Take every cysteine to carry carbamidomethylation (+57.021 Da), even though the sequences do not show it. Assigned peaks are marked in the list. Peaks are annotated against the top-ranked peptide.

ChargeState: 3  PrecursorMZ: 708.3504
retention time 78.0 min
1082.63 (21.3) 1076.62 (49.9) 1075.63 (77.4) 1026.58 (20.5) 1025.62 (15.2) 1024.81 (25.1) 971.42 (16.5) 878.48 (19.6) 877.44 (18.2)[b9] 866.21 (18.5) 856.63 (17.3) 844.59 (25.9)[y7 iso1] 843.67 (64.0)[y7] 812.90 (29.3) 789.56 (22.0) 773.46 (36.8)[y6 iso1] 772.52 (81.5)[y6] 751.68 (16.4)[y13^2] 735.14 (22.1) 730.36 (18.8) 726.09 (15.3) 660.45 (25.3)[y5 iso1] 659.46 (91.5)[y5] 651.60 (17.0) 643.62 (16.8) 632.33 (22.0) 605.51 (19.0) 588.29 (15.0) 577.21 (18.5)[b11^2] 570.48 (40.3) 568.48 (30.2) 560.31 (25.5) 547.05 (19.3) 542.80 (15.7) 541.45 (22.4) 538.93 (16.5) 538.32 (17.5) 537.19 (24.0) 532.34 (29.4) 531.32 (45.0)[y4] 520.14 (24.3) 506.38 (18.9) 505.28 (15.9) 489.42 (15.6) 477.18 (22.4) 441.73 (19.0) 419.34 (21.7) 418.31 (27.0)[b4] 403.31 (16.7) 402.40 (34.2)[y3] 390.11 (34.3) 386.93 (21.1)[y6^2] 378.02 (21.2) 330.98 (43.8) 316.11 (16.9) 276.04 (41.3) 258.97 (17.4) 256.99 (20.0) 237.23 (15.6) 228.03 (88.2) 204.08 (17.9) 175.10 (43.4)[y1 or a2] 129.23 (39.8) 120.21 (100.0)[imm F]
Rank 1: MAQSFGPSAFQQALQEQVR [confident, 99%]
PTMs: none | Elemental formula: C92H143N27O29S | Theoretical neutral mass: 2122.0266 Da | Explained intensity: 35% | Bonds covered: 9 of 18 | Source protein: Putative regulator for granule-associated proteins (phaR, Q9APJ1) | Neutral mass: 2122.029 Da

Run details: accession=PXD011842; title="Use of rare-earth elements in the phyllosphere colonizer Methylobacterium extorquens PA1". Organism(s): Methylorubrum extorquens PA1. Digested with trypsin. The instrument was Orbitrap Fusion, and the fragmentation method was HCD. MS2 resolution: low (0.5 m/z tolerance).